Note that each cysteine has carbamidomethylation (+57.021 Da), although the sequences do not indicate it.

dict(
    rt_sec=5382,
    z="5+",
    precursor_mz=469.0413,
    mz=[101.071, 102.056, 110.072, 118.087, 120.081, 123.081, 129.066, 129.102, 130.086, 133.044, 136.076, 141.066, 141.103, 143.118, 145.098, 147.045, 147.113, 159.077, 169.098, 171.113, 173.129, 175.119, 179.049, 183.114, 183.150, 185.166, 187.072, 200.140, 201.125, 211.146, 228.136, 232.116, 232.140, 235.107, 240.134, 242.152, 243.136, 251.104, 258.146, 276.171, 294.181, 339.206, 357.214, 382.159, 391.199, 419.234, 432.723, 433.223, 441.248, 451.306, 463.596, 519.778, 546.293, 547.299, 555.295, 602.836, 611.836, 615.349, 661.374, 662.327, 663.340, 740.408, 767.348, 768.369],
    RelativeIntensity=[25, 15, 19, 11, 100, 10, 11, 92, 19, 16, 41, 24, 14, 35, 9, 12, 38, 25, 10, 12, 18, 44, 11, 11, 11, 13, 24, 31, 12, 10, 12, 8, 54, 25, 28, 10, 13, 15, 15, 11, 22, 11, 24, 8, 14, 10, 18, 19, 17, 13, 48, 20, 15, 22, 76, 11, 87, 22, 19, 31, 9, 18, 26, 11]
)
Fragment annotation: 175.119 (y1+ +R); 232.140 (y2+ +G); 519.778 (y9++); 555.295 (y10++ +A); 611.836 (y11++ +L); 661.374 (y12++ +V); 441.248 (y12+++); 740.408 (y14++ +GT); 276.171 (b2+ +FK); 391.199 (b3+ +D); 382.159 (b6++ +PN(deam)C); 546.293 (y10-H2O++); 602.836 (y11-H2O++); 240.134 (internal VGT-H2O); 258.146 (internal VGT); 357.214 (internal VGTV); 110.072 (immonium H); 120.081 (immonium F); 133.044 (immonium C(cam))
Peptide call: FKDPN(deam)CVGTVLASRPHTLDGR - very high, 98%
Modifications: deamidation on N5
Calculated monoisotopic mass: 2340.1645 Da
Precursor mass error: +2.4 ppm
Intensity explained: 40%
Backbone bonds with an ion: 10 of 20
Observed mass: 2340.170 Da

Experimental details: Biological source: Homo sapiens. Experimental condition: strain: primary erythroid progenitor (CFU-E) cells; material: whole cell lysate; clinical group: healthy donor; treatment: unstimulated, growth factor deprived; method: label-free LC-MS/MS, Q Exactive. Digestion enzyme: trypsin. Tandem mass spectra were obtained by HCD.